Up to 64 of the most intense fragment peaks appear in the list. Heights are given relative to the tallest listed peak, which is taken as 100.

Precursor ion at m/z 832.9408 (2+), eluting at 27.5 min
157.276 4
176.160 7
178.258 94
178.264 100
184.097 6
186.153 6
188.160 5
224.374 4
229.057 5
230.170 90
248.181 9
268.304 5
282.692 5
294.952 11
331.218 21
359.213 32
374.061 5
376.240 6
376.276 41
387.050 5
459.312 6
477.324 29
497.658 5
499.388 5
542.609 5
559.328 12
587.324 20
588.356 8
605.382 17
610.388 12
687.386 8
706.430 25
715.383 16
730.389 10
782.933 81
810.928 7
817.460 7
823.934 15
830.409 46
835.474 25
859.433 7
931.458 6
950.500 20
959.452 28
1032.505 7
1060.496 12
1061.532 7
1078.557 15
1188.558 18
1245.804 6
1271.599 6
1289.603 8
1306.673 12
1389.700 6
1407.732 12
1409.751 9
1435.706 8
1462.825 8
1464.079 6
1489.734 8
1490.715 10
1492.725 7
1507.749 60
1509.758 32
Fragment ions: {"230.170": "tag ion", "830.409": "b4", "376.276": "y1", "359.213": "b1", "477.324": "y2", "959.452": "b5", "706.430": "y4", "835.474": "y5", "331.218": "a1", "950.500": "y6", "587.324": "b2", "1188.558": "b7", "605.382": "y3", "715.383": "b3", "823.934": "prec-H2O++", "1078.557": "y7", "1306.673": "y8", "1060.496": "b6", "559.328": "a2", "1289.603": "b8", "588.356": "y3-NH3", "687.386": "a3", "1061.532": "y7-NH3", "1032.505": "a6", "817.460": "y5-H2O", "931.458": "a5", "1271.599": "b8-H2O", "459.312": "y2-H2O"}
Top hit: (tmt)-EK(succ)QDETQTK(tmt)
Conf.: 90%
Monoisotopic mass: 1663.8670 Da
Explained intensity: 49%
Backbone bonds with an ion: 8 of 8
Measured neutral mass: 1663.867 Da
Order taken from the database: none

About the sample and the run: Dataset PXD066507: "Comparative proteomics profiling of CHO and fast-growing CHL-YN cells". Sample species: Cricetulus griseus. Experimental condition: tmt channels: CHO-K1-IgG cells, CHL-YN-IgG cells, lung tissue (triplicates); fraction: 23. The proteins had been digested by trypsin. Spectra were recorded on Orbitrap Fusion Lumos using HCD fragmentation.